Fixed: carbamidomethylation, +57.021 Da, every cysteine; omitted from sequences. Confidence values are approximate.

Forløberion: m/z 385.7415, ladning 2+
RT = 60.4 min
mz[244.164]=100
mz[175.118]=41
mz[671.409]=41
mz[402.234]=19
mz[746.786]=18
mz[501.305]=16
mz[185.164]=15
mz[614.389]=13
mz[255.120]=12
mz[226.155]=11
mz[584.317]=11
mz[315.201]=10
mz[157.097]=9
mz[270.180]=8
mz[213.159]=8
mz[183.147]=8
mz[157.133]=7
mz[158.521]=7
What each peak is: 244.164 y2 | 315.201 y3 | 402.234 y4 | 501.305 y5 | 614.389 y6 | 671.409 y7 | 157.097 b2 | 270.180 b3 | 226.155 y2-H2O | 185.164 internal LV-CO | 213.159 internal LV
Rank 1: VGLVSAPK
Confidence: 99%
Competing matches: n/a
Elemental formula: C35H63N9O10
Intensity explained: 71%
Backbone bonds with an ion: 6 of 7
Observed mass: 769.468 Da

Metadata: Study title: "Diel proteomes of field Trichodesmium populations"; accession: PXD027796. Hand-picked colonies rinsed in filtered seawater, collected on 0.2 µm filters and flash frozen; SDS protein extraction, tube-gel trypsin digestion; 4 h C18 nanoLC gradient on a Q Exactive HF, MS1 m/z 380-1280, data-dependent acquisition. Sample details: organism: Trichodesmium; material: colonies of mixed morphology; setting: open ocean surface, subtropical Atlantic; extract: SDS protein extract, tryptic digest. Digestion enzyme: trypsin. Acquisition instrument: Q Exactive HF.